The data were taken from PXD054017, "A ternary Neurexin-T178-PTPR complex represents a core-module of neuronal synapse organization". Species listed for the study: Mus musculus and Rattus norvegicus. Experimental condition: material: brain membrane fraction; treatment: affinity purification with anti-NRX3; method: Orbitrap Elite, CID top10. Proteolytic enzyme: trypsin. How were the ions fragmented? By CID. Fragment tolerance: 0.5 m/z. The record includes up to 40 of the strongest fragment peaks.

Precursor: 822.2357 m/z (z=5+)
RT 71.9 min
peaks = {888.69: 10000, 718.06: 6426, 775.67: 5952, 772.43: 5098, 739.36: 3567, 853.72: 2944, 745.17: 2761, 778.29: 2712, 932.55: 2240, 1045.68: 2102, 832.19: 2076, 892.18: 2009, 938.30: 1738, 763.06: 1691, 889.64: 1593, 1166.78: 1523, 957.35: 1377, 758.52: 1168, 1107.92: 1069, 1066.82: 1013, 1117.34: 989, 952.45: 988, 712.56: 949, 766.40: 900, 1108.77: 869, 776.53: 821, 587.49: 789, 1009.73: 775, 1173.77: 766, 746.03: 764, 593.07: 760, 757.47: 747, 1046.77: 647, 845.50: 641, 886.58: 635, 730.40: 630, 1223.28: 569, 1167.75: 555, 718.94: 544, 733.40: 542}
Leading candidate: HKPWLEPTYHGIVTENDNTVLLDPPLIALDKDSPLR (prob. 90%)
Molecular formula: C187H292N48O56 | Calculated monoisotopic mass: 4106.1477 Da | Error: -1.4 ppm | Explained intensity: 61% | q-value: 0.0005 | Measured neutral mass: 4106.142 Da
Peak labels: y16 2+ or b7 at 888.69; y13 2+ at 718.06; y14 2+ at 775.67; b22 3+ at 853.72; b19 3+ at 745.17; b20 3+ at 778.29; y19 2+ at 1045.68; y15 2+ at 832.19; b23 3+ at 892.18; y17 2+ at 938.30; b20 2+ at 1166.78; b18 2+ at 1066.82; b19 2+ at 1117.34; b16 2+ at 952.45; y5 at 587.49; b17 2+ at 1009.73; b21 2+ at 1223.28